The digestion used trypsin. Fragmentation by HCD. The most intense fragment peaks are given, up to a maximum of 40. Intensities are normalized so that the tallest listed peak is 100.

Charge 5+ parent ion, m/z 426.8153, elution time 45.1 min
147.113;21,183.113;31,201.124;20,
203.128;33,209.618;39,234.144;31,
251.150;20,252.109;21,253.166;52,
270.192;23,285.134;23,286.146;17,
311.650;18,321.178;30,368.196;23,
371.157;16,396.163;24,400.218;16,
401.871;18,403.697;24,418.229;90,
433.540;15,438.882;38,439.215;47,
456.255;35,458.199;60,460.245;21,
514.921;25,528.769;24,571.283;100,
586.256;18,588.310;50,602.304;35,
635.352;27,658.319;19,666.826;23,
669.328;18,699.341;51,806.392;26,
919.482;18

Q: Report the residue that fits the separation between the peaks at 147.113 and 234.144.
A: The step is 87.031; serine (S) has residue mass 87.032 and matches it.

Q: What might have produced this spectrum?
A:
1. IREGDQVEFHLHNHPSSK - near certain, 99%

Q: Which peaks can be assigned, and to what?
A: 147.11 = y1+; 209.62 = y4++; 234.14 = y2+; 251.15 = internal HL; 252.11 = internal HN; 253.17 = b2-NH3+; 270.19 = b2+; 285.13 = internal FH; 286.15 = b5++; 321.18 = y3+; 400.22 = y4-H2O+; 401.87 = y10+++; 403.70 = y7++; 418.23 = y4+; 456.26 = b4+; 458.20 = internal REGD; 460.25 = y8++; 528.77 = y9++; 571.28 = b5+; 602.30 = y10++; 658.32 = y11-NH3++; 666.83 = y11++; 669.33 = y6+; 699.34 = b6+; 806.39 = y7+; 919.48 = y8+

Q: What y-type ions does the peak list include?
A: y1, y2, y3, y4, y6, y7, y8, y9, y10 and y11.

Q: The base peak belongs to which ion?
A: Assignment for m/z 571.283: b5+, i.e. the first 5 residues (IREGD), charge 1+.

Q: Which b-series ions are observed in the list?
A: b2, b4, b5 and b6.

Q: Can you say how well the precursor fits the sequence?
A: Theoretical m/z 426.8153; mass error -0.1 ppm.